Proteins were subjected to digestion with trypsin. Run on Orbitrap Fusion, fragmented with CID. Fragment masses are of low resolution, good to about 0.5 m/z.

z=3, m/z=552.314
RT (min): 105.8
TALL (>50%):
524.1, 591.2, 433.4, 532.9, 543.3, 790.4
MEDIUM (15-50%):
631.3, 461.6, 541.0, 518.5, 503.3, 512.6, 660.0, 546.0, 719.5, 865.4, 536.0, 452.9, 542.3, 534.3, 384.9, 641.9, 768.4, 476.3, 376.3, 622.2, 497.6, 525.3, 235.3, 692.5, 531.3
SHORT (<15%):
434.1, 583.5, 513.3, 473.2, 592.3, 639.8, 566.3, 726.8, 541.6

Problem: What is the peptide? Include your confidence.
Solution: (+229.16)-FVDQAPHLVRPF, almost certain, 99%

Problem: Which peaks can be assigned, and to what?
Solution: y6++ 384.9, y7++ 433.4, b2+ 476.3, b7++ 512.6, y4+ 518.5, y9++ 532.9, b3+ 591.2, b3+ iso1 592.3, y5+ 631.3, y11++ 639.8, b4+ 719.5, y6+ 768.4, b5+ 790.4, y7+ 865.4

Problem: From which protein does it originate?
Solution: Protein kinase domain-containing protein (PAPYR_4618, A0ABQ8UJD5), residues 2844 to 2855.

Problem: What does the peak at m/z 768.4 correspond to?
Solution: The signal at m/z 768.4 is annotated y6+: the last 6 residues (HLVRPF), charge 1+.